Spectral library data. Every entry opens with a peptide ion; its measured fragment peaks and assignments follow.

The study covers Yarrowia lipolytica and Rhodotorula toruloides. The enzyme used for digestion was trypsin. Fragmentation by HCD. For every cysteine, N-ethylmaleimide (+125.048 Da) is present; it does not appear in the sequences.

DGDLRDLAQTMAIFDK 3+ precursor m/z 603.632
120.080 31 imm. F
129.102 8 y1-H2O
130.085 9 y1-NH3
136.075 13
147.111 21 y1
173.055 8 b2
178.312 20
185.163 7
187.143 10
200.103 8 int AQ
205.099 11 int TM-CO
233.095 9 int TM
262.139 21 y2
288.082 9 b3
304.132 8 int TMA
311.172 8
379.194 38
393.194 11 b7^2+
409.207 52 y3
413.216 8 y7^2+
414.715 12
419.708 8 b8-H2O^2+
428.711 25 b8^2+
430.739 20
437.223 10
468.235 28 y8-H2O^2+
492.740 13 b9^2+
522.290 30 y4
534.258 31 b10-H2O^2+
543.263 30 b10^2+
557.266 10 b5
569.334 12
591.957 32
593.328 97 y5
594.786 9
597.629 57 precursor-H2O^3+
663.342 8
672.294 28 b6
704.863 12 y12^2+
724.369 71 y6
741.410 7
752.410 8 y13-H2O^2+
757.385 10 a7
761.404 9 y13^2+
769.401 8
785.379 61 b7
798.846 23
818.927 14 y14^2+
825.415 97 y7
826.407 18
828.416 11 a8
856.414 100 b8
860.467 11
861.478 12
873.435 12
918.454 11
936.441 30 y8-NH3
953.485 22 y8
984.465 36 b9
1024.520 14 y9
1067.523 17 b10-H2O
1070.497 8
1085.524 25 b10
1364.201 7
ID confidence: 99%

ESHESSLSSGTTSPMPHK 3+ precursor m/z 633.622
110.070 11 imm. H
130.085 7 y1-NH3
147.112 11 y1
171.075 7
185.091 8 int SP
207.122 7 int PH-CO
235.117 23 int PH
267.107 7 int HE
284.170 14 y2
305.161 17 y5^2+
336.130 12 b3-H2O
348.678 15 y6^2+
354.140 12 b3
363.213 15 y3-H2O
371.670 13
381.223 80 y3
399.201 7 y7^2+
420.179 7 b8-H2O^2+
454.690 7
465.172 12 b4-H2O
483.189 20 b4
492.207 17 b10-H2O^2+
512.265 8 y4
512.746 9 y10-H2O^2+
519.726 11
521.749 9 y10^2+
528.733 9
542.730 8 b11-H2O^2+
551.738 8 b11^2+
552.208 8 b5-H2O
561.597 9 y16^3+
570.224 8
575.248 11
584.248 19
593.250 14 b12-H2O^2+
609.317 100 y5
615.614 20
618.758 9
621.225 10
621.615 30
627.617 27 precursor-H2O^3+
627.756 8
639.236 25 b6-H2O
657.247 20 b6
696.348 56 y6
734.314 11
752.320 33 b7-H2O
770.331 21 b7
797.396 64 y7
821.341 9
839.352 22 b8-H2O
857.363 16 b8
898.444 23 y8
908.383 7
937.452 9 y9-H2O
944.392 9 b9
955.463 32 y9
983.407 14 b10-H2O
1001.419 17 b10
1024.471 8
1042.498 18 y10
1084.455 10 b11-H2O
1102.462 14 b11
1129.530 12 y11
ID confidence: 99%